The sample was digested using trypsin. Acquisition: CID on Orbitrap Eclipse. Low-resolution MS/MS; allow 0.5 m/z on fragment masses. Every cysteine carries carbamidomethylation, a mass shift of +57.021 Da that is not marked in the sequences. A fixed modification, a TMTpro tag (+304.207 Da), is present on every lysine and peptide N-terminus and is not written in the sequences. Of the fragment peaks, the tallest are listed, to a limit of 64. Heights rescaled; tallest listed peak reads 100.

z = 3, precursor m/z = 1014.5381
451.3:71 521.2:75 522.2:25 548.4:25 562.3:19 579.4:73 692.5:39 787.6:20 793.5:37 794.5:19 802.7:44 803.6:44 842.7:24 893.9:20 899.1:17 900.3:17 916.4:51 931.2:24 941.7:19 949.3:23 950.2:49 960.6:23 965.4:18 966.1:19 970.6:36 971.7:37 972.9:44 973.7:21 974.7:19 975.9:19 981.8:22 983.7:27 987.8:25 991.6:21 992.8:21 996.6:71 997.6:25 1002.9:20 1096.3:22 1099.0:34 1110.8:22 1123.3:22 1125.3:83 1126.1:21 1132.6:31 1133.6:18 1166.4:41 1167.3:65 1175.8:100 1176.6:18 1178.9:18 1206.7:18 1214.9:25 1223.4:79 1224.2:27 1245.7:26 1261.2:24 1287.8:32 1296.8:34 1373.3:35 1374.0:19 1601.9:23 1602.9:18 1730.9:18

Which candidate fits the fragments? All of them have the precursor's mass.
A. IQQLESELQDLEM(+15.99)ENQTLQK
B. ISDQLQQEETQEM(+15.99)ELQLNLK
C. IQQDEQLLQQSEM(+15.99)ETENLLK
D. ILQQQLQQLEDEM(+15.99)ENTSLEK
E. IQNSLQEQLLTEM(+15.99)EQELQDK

The answer is A, IQQLESELQDLEM(+15.99)ENQTLQK.

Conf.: 0.99
Peak annotations:
451.3,y1
579.4,y2
692.5,y3
793.5,y4
899.1,y12++
787.6,b4
1132.6,b7
1245.7,b8
1601.9,b11
1730.9,b12
1125.3,b16++
1175.8,b17++
562.3,y2-NH3
1223.4,b18-H2O++
794.5,y4 isotope
1133.6,b7 isotope
1602.9,b11 isotope